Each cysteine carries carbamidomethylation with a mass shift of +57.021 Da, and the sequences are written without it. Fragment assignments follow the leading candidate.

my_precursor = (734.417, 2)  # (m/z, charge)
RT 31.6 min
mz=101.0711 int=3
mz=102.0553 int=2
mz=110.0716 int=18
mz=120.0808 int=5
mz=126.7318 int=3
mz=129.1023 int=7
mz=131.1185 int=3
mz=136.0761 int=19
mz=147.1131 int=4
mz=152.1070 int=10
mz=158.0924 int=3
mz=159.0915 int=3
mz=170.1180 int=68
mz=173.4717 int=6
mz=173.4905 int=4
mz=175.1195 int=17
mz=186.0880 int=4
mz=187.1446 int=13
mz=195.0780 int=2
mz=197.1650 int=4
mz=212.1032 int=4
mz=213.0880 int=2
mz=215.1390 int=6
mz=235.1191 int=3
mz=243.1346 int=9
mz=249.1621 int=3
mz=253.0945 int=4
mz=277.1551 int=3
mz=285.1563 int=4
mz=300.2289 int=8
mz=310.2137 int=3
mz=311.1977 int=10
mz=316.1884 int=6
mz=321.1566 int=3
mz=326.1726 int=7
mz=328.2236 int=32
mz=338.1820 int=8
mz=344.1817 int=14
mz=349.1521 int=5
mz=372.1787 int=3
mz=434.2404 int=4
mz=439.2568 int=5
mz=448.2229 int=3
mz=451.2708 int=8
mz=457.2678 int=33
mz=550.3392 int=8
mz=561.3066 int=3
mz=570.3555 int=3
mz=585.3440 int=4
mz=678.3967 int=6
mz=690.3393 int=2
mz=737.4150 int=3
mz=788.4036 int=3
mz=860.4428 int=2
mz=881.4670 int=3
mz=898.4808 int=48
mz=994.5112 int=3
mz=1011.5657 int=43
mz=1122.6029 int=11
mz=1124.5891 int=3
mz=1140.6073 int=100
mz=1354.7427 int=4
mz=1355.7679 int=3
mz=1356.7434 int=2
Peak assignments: 101.0711 imm Q | 102.0553 imm E | 136.0761 imm Y | 158.0924 y1-NH3+ | 175.1195 y1+ | 186.0880 int. GQ | 215.1390 int. EL-CO | 243.1346 int. EL | 249.1621 int. LY-CO | 277.1551 int. LY | 285.1563 int. GQV | 300.2289 a2+ | 310.2137 b2-H2O+ | 311.1977 b2-NH3+ | 316.1884 int. K[+86.0368]E-CO | 321.1566 y2-NH3+ | 326.1726 int. K[+86.0368]E-H2O | 328.2236 b2+ | 338.1820 y2+ | 344.1817 int. K[+86.0368]E | 349.1521 int. YGQ | 434.2404 y3-NH3+ | 439.2568 b3-H2O+ | 448.2229 int. YGQV | 451.2708 y3+ | 457.2678 b3+ | 550.3392 y4+ | 570.3555 b4+ | 678.3967 y5+ | 898.4808 y7+ | 1011.5657 y8+ | 1122.6029 y9-H2O+ | 1140.6073 y9+ | 1354.7427 y10+
Candidate peptides:
1. LK[+86.0368]ELYGQVLYR: 90%
Formula: C69H110N16O19
Theoretical neutral mass: 1466.8133 Da
Source protein: Signal recognition particle subunit SRP72 (Srp72, F8VQC1)
Taxon: Mus musculus
Precursor neutral mass: 1466.819 Da
Order taken from the database: Y5-G6

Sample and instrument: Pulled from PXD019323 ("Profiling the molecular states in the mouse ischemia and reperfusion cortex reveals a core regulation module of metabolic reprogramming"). Organism of origin: Mus musculus. Cleavage enzyme: trypsin. Acquisition details: instrument Q Exactive Plus, fragmentation HCD.